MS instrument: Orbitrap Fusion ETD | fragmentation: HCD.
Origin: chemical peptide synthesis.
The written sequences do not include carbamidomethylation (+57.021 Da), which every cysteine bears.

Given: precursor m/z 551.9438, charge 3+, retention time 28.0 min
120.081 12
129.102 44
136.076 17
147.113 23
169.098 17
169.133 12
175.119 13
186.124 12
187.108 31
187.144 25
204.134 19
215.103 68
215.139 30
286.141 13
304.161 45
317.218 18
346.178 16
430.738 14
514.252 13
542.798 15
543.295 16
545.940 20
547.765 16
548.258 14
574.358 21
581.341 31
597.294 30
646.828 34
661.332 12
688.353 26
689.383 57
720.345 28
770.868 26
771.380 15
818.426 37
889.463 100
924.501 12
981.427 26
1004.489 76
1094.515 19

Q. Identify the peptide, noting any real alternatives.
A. LTM(+15.99)VVLSSEKMDER
Probability correct: 99%

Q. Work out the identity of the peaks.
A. y1 at 175.119, a2 at 187.144, b2 at 215.139, y2 at 304.161, int(M(+15.99)VV) at 346.178, y13+++ at 514.252, p-H2O+++ at 545.940, y9++ at 547.765, y9++ isotope at 548.258, y10++ at 597.294, y11++ at 646.828, y12-CH4SO++ at 688.353, y12++ at 720.345, y13++ at 770.868, y13++ isotope at 771.380, y8 at 981.427, y9 at 1094.515